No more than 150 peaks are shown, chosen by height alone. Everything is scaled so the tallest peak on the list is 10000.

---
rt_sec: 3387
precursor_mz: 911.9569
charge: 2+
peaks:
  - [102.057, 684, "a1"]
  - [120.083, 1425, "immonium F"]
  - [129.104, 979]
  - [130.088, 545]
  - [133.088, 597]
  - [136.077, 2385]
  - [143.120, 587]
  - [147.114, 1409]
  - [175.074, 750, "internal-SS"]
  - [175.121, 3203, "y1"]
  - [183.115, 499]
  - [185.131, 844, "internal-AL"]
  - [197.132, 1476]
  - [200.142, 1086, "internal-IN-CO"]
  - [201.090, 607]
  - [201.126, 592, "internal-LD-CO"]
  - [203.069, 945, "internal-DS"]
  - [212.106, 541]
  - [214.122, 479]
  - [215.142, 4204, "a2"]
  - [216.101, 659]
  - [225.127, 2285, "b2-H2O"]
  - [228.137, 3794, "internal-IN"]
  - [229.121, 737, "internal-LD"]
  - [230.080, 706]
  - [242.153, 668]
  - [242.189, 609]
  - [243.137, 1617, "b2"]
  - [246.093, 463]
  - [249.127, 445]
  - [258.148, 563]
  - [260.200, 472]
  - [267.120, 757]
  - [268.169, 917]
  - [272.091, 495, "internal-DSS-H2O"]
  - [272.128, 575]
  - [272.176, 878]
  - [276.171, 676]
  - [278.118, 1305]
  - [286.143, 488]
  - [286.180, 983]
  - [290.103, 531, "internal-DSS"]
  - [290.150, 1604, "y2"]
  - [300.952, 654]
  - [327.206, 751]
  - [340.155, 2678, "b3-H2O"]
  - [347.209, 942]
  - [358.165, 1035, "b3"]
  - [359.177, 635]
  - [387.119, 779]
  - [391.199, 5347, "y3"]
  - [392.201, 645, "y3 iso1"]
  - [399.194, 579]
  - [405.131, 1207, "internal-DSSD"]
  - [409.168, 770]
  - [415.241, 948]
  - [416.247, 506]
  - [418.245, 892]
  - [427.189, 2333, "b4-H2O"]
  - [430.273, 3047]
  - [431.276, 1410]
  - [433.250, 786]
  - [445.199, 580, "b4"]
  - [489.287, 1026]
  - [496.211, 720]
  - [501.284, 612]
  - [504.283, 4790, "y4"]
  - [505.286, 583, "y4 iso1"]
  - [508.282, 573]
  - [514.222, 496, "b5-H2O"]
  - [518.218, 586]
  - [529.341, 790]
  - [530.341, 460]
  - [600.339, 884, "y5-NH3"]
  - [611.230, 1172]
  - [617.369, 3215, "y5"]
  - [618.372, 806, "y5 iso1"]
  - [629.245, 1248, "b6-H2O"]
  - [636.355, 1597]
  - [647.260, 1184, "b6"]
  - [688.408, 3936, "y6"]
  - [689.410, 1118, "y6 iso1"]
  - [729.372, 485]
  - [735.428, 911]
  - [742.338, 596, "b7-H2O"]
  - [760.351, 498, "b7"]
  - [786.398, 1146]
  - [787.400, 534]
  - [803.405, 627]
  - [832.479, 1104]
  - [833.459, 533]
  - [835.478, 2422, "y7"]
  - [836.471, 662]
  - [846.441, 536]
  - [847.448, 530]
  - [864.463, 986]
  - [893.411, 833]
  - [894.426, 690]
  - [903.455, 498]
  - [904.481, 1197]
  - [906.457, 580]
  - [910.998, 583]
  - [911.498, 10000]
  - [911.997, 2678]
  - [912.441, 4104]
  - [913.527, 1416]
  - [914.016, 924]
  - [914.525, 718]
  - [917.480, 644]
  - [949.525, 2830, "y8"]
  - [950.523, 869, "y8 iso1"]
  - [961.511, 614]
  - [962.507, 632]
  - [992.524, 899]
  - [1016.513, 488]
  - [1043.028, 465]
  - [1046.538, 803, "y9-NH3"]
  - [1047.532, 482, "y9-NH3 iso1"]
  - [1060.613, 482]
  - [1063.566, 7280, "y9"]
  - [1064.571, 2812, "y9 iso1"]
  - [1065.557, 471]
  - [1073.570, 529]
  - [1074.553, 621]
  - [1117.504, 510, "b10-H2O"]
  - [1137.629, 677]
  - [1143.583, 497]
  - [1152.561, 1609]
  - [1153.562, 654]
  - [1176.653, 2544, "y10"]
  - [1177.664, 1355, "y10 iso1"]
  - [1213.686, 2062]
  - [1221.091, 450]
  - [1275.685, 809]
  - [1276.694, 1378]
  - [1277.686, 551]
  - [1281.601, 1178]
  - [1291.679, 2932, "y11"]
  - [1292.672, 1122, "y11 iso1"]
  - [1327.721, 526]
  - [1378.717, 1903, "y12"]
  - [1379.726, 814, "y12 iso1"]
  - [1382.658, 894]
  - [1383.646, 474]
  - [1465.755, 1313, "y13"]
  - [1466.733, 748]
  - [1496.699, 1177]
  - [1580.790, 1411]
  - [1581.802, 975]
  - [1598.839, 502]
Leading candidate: ELDSSDINNFALLTDR, probability 99%
PTMs: none | Molecular formula: C77H123N21O30 | Calculated mass: 1821.8745 Da | Precursor mass error: +13.6 ppm | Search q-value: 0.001 | Protein: GNAT family N-acetyltransferase (RAK27_00245, A0AAW9JR99) | Location: 104-119 | Organism: Carnobacterium maltaromaticum | Precursor neutral mass: 1821.899 Da | Order not fixed by the main ion series: E1-L2

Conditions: Sample details: material: bacterial cells; medium: meat simulation medium; time: exponential growth phase. The enzyme used for digestion was trypsin. How were the spectra acquired? On Q Exactive HF-X, using HCD.